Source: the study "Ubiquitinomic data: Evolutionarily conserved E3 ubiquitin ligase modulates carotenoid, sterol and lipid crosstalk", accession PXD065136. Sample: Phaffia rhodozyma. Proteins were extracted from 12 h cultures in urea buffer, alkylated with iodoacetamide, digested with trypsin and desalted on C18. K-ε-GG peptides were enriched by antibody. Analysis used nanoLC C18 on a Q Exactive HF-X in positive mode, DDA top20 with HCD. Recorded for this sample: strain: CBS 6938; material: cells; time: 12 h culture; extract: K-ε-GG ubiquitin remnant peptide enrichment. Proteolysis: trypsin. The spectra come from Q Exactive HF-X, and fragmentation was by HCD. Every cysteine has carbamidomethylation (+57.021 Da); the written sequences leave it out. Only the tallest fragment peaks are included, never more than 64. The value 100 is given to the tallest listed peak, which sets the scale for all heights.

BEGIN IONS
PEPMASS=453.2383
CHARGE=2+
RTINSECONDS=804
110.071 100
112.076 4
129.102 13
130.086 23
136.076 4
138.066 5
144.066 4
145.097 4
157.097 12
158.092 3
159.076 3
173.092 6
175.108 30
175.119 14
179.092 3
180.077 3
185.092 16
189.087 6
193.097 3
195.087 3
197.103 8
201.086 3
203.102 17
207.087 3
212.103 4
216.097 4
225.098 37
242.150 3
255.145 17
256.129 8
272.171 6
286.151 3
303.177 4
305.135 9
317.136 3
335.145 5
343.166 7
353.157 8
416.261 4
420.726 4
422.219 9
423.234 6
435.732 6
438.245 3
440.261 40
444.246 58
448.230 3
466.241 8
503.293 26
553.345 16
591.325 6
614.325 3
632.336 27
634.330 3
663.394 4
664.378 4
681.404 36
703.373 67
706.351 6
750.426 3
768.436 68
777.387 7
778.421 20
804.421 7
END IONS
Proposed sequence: TTAESLQR (99%)
Share of listed intensity explained: 27% | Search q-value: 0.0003 | Source protein: Maintenance of telomere capping protein 1, Mtc1 (A0A0F7SXR4) | Residues the ladder does not order: none
Annotation:
158.09 → y_1-NH3
175.11 → a_2
175.12 → y_1
185.09 → b_2-H2O
203.10 → b_2
256.13 → b_3-H2O
286.15 → y_2-NH3
303.18 → y_2
416.26 → y_3
503.29 → y_4
614.33 → y_5-H2O
632.34 → y_5
703.37 → y_6
804.42 → y_7
Another precursor seems to contribute: HSQLPAPR (2+), giving b_2 225.10, y_2 272.17, b_3 353.16, y_4 440.26, b_4 466.24, y_5 553.35, b_6 634.33, y_6 681.40, y_7 768.44